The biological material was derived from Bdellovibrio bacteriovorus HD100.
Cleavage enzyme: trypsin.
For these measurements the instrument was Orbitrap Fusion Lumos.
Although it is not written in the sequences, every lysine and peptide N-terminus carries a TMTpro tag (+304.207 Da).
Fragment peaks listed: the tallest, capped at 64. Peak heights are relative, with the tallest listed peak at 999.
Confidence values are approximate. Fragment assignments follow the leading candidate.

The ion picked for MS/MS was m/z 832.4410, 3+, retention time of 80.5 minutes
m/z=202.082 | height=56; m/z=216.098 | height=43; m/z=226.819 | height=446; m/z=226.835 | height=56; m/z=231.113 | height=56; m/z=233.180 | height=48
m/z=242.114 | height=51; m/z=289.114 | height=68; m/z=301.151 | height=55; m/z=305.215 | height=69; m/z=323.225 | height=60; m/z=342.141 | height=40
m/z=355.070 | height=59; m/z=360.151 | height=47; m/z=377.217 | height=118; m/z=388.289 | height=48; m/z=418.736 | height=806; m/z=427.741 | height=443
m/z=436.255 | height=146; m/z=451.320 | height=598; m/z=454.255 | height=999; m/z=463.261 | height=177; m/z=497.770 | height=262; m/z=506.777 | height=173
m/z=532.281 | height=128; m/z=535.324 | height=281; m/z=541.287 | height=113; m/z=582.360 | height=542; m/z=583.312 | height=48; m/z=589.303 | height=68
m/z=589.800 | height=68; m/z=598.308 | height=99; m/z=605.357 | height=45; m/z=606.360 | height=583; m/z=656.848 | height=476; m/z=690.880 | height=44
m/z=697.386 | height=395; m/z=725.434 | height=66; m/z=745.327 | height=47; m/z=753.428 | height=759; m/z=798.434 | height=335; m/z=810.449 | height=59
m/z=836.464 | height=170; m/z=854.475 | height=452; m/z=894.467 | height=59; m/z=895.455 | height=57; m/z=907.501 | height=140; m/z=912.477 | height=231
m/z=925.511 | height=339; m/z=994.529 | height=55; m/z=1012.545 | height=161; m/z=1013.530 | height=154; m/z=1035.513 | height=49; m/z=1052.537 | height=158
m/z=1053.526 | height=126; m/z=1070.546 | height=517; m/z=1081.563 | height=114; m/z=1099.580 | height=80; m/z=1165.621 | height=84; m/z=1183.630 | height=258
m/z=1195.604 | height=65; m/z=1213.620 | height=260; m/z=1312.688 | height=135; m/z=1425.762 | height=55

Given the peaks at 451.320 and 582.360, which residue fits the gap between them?
Peak-to-peak difference 131.040; matches methionine (M), residue mass 131.040.

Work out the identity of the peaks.
202.082 internal SN | 216.098 internal TN | 289.114 internal SSN | 301.151 internal SNV | 305.215 tag ion | 360.151 internal ASSN | 436.255 b1 | 451.320 y1 | 535.324 b2 | 582.360 y2 | 583.312 y8-H2O^2 | 606.360 b3 | 697.386 y3 | 725.434 a4 | 753.428 b4 | 798.434 y4 | 836.464 b5-H2O | 854.475 b5 | 894.467 y5-H2O | 895.455 y5-NH3 | 907.501 b6-H2O | 912.477 y5 | 925.511 b6 | 994.529 b7-H2O | 1012.545 b7 | 1013.530 y6 | 1052.537 y7-H2O | 1053.526 y7-NH3 | 1070.546 y7 | 1081.563 b8-H2O | 1099.580 b8 | 1165.621 y8-H2O | 1183.630 y8 | 1195.604 b9-H2O | 1213.620 b9 | 1312.688 b10 | 1425.762 b11

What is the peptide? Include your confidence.
MVAFTASSNVLGTNTDMK
Match probability: 0.99

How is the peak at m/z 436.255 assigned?
The peak at m/z 436.255 is the ion b1, which here means the first residue (M), charge 1+.

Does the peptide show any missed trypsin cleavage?
Missed sites: 0.